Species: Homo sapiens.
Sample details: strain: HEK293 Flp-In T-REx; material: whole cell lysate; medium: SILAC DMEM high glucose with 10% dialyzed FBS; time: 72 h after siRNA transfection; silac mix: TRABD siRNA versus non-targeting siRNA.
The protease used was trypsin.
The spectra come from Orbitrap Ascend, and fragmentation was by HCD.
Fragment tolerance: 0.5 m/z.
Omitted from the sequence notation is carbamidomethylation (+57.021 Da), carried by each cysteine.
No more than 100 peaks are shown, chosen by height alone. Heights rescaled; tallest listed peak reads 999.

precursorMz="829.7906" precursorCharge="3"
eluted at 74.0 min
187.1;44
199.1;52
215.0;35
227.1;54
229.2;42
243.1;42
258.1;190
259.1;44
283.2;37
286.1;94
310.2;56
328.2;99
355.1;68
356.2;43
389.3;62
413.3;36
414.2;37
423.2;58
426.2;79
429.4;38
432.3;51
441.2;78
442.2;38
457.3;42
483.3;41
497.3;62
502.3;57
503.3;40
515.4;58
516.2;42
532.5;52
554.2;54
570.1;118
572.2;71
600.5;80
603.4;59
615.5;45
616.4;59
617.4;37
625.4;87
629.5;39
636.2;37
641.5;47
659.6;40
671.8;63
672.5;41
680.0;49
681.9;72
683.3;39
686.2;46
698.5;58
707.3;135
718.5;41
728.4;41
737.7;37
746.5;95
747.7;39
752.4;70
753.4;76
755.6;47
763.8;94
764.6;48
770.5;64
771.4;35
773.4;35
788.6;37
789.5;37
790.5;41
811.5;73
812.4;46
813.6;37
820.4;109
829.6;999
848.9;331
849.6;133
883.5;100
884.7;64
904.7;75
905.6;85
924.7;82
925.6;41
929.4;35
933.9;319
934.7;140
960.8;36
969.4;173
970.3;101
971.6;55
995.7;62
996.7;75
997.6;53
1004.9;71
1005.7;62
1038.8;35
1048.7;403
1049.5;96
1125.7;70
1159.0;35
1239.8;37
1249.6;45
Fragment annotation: 641.5 y5+, 770.5 y6+ +E, 883.5 y7+ +L, 996.7 y8+ +I, 1125.7 y9+ +E, 718.5 b6+, 789.5 b7+ +A, 1249.6 b11+, 625.4 b11++, 681.9 b12++ +L, 746.5 b13++ +E, 884.7 y7+ isotope
Best match: K(+8)PLHYAADCGQLEILEFLLLK(+8) [almost certain, 99%]
Elemental formula: C103[13C]12H183N23[15N]4O31S | Calculated mass: 2486.3578 Da | Error: -3.1 ppm | Intensity explained: 10% | Backbone bonds with an ion: 8 of 20 | Protein match: Myotrophin (MTPN, P58546) | Measured neutral mass: 2486.350 Da